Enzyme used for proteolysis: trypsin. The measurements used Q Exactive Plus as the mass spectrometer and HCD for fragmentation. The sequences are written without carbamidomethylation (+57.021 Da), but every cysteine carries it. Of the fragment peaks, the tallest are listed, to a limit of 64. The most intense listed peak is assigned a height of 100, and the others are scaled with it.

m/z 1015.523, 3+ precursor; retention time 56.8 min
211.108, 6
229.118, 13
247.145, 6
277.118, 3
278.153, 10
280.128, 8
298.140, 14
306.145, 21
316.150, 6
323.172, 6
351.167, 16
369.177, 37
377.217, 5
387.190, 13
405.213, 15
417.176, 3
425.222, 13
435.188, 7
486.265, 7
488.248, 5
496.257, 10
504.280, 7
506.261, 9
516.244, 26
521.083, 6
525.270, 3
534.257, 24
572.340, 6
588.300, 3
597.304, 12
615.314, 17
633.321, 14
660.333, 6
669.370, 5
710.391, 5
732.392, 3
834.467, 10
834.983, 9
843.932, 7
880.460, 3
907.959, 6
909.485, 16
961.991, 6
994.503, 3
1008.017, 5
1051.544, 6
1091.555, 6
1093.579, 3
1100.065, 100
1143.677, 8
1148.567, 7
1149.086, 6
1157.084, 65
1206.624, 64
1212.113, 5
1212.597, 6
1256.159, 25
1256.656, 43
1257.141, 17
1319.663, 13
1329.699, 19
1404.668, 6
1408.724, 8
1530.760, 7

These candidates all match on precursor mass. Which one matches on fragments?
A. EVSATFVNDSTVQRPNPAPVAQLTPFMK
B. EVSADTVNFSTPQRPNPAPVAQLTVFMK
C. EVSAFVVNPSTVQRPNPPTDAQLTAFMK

The answer is C. Compare the matched b and y ions: 7 for A, 7 for B and 25 for C.

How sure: high, 99%
Peak identities:
y2: 278.15
y3: 425.22
y4: 496.26
y5: 597.30
y6: 710.39
y8: 909.49
y12: 1319.66
y12^2+: 660.33
y14: 1530.76
y15^2+: 843.93
y16^2+: 907.96
y18^2+: 1008.02
y19^2+: 1051.54
y20^2+: 1100.07
y21^2+: 1157.08
y22^2+: 1206.62
y23^2+: 1256.16
y24^2+: 1329.70
y26^2+: 1408.72
b2: 229.12
b3: 316.15
b4: 387.19
b5: 534.26
b6: 633.32
b7: 732.39
y20-NH3^2+: 1091.56
y21-NH3^2+: 1148.57
b2-H2O: 211.11
b3-H2O: 298.14
b4-H2O: 369.18
b5-H2O: 516.24
b6-H2O: 615.31
a5: 506.26
internal FV: 247.15
internal SAF: 306.15
internal VSAF: 405.21
internal PSTVQR: 669.37
y23^2+ iso1: 1256.66